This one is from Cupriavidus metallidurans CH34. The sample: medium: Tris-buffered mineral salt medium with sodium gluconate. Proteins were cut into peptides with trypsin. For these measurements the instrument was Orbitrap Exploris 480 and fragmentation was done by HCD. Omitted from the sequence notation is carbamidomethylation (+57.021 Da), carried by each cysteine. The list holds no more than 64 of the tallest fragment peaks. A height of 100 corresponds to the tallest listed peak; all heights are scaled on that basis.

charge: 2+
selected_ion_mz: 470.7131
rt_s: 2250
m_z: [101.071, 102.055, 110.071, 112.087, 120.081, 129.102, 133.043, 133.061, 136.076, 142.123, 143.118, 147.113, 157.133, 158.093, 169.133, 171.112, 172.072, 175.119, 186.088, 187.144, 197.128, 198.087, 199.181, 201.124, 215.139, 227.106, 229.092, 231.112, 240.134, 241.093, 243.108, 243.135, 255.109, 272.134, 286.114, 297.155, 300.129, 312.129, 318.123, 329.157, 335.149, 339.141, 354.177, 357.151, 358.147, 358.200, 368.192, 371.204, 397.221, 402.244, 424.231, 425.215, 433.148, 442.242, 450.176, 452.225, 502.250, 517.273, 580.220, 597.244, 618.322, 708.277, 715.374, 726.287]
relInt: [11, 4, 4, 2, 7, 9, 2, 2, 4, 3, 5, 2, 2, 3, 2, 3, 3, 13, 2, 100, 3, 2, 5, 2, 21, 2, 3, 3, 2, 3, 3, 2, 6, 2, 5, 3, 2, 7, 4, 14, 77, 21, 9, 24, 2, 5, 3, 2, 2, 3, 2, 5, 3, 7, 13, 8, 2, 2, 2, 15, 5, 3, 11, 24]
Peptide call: TLEFN[Deamidated]CR (very strong, 99%)
Elemental formula: C39H61N11O14S
Mass error: -0.4 ppm
Share of listed intensity explained: 56%
Source protein: Phosphoribosylamine--glycine ligase (purD, Q1LQA6)
Species: Cupriavidus metallidurans
Neutral mass: 939.412 Da
What each peak is: 102.055 = imm(E); 112.087 = imm(R-NH3); 120.081 = imm(F); 133.043 = imm(C(cam)); 158.093 = y1-NH3; 175.119 = y1; 187.144 = a2; 197.128 = b2-H2O; 215.139 = b2; 243.135 = LE internal; 318.123 = y2-NH3; 335.149 = y2; 433.148 = y3-NH3; 450.176 = y3; 580.220 = y4-NH3; 597.244 = y4; 708.277 = y5-H2O; 726.287 = y5